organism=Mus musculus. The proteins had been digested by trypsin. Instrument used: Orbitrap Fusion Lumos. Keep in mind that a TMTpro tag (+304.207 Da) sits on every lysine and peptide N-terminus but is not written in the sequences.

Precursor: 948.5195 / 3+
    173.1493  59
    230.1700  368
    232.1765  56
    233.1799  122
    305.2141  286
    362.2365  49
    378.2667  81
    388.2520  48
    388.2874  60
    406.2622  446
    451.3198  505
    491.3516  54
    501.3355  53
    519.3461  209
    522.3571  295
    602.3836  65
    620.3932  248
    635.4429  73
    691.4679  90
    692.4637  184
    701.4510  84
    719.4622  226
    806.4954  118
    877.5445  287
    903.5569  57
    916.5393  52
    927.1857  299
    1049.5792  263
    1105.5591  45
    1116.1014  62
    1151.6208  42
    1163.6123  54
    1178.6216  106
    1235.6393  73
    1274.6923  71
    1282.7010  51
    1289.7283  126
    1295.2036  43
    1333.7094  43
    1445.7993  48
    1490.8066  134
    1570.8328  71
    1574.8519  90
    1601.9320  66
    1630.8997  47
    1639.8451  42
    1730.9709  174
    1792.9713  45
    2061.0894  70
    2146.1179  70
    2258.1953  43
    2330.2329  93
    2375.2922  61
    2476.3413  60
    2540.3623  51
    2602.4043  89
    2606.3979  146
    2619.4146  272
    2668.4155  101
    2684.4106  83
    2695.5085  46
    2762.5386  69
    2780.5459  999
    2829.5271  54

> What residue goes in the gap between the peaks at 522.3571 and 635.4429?
Spacing 113.0858 -> leucine or isoleucine (L/I), residue mass 113.0841.

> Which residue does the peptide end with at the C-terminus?
Lysine, symbol K.

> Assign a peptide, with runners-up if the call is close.
TITVSQDEGVRPSTTM(ox)QGLAK
Confidence: 99%

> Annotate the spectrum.
| m/z | ion |
|---|---|
| 451.3198 | y1 |
| 406.2622 | b1 |
| 927.1857 | precursor-64^3 |
| 522.3571 | y2 |
| 305.2141 | tag ion |
| 1049.5792 | b7 |
| 620.3932 | b3 |
| 719.4622 | b4 |
| 519.3461 | b2 |
| 692.4637 | y4 |
| 1730.9709 | y14-64 |
| 1490.8066 | b11 |
| 806.4954 | b5 |
| 1178.6216 | b8 |
| 691.4679 | a4 |
| 701.4510 | b4-18 |
| 378.2667 | a1 |
| 635.4429 | y3 |
| 1235.6393 | b9 |
| 1570.8328 | b12-17 |
| 2061.0894 | y17-64 |
| 1601.9320 | y13-64 |
| 602.3836 | b3-18 |
| 903.5569 | y6-64 |
| 491.3516 | a2 |
| 501.3355 | b2-18 |
| 916.5393 | b6-18 |
| 2258.1953 | b19-64 |

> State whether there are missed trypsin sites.
None were missed.

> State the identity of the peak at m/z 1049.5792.
m/z 1049.5792 is labelled b7, which refers to the first 7 residues (TITVSQD), charge 1+.

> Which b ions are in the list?
b1, b2, b3, b4, b5, b7, b8, b9 and b11.

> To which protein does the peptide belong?
3-ketoacyl-CoA thiolase A, peroxisomal (Acaa1a, Q921H8), residues 239 to 259; number of other genes with the same peptide: 1.